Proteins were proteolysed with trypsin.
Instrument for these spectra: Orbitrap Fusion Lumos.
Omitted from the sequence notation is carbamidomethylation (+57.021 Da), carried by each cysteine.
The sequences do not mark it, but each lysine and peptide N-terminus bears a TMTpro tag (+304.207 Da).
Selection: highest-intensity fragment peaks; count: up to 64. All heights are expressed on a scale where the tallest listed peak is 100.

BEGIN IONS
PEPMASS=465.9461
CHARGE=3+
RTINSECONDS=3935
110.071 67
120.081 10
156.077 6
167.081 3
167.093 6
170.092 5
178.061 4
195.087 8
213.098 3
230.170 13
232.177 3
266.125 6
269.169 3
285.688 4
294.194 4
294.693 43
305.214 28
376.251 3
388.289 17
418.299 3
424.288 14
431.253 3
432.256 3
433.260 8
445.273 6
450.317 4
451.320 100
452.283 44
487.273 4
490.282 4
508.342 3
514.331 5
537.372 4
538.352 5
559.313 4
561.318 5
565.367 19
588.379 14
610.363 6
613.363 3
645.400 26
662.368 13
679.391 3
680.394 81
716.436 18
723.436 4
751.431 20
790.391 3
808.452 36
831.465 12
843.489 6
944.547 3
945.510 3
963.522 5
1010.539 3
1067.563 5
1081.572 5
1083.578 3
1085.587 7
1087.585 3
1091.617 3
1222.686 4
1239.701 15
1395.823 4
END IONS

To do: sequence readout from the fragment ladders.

The precursor is at m/z 465.9461, its charge is 3+, and its neutral mass is 1394.816 Da.

Series: y; read from: C-terminus; start: water plus a proton (19.018):
y1 451.320: +432.302 = K(+304.21)
y2 588.379: +137.059 = H
y3 645.400: +57.021 = G
y4 716.436: +71.036 = A
y5 831.465: +115.029 = D
y6 944.547: +113.082 = L/I
Last y ion to whole peptide (MH+): 451.28 = F with the terminal +304.21

From the N-terminus, the b series, with one proton (1.007) as its origin:
b1 452.283: +451.276 = F with the terminal +304.21
b2 565.367: +113.084 = L/I
b3 680.394: +115.027 = D
b4 751.431: +71.037 = A
b5 808.452: +57.021 = G
b6 945.510: +137.058 = H
Step from the last b ion to MH+ less water: 432.30 = K(+304.21)

Assigned peptide FLDAGHK, theoretical mass 1394.817 Da. Note that the steps do not separate L from I.

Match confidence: 99%
Identified fragments:
  451.32 y_1
  588.38 y_2
  294.69 y_2++
  645.40 y_3
  716.44 y_4
  831.47 y_5
  944.55 y_6
  452.28 b_1
  565.37 b_2
  680.39 b_3
  751.43 b_4
  808.45 b_5
  945.51 b_6
  424.29 a_1
  537.37 a_2
  723.44 a_4
  1395.82 parent
  167.09 internal-GH-CO
  195.09 internal-GH
  266.13 internal-AGH
  110.07 H immonium
  120.08 F immonium
  305.21 intact tag